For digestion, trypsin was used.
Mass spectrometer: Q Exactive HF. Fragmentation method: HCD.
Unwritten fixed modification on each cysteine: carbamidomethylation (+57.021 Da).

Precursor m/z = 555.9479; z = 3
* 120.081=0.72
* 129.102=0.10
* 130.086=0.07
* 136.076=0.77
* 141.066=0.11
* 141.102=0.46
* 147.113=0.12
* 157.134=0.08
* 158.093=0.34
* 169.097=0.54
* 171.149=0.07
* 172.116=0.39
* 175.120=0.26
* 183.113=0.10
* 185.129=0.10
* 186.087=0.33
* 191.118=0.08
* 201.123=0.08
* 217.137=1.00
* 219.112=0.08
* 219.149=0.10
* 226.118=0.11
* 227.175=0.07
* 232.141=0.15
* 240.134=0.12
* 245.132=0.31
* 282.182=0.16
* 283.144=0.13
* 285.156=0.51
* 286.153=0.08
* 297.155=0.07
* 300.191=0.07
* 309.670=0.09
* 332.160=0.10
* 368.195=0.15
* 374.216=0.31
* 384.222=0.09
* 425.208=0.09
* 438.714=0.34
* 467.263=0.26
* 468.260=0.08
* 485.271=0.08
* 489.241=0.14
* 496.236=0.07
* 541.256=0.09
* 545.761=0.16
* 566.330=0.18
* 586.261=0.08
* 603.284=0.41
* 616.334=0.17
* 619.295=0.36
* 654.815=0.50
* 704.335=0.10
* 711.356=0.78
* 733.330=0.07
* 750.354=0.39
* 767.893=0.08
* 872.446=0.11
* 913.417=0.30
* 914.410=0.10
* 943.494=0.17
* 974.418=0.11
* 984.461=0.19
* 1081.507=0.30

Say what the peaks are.
- 175.120: y_1 +R
- 232.141: y_2 +G
- 309.670: y_5++ +TRE
- 438.714: y_7++ +EE
- 545.761: y_9++ +VD
- 619.295: y_10++ +F
- 654.815: y_11++ +A
- 711.356: y_12++ +L
- 767.893: y_13++ +I
- 245.132: b_2 +MI
- 158.093: y_1-NH3
- 974.418: y_8-NH3
- 217.137: a_2
- 120.081: imm. F

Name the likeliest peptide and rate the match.
MILAFVDEETREGR
ID confidence: 99%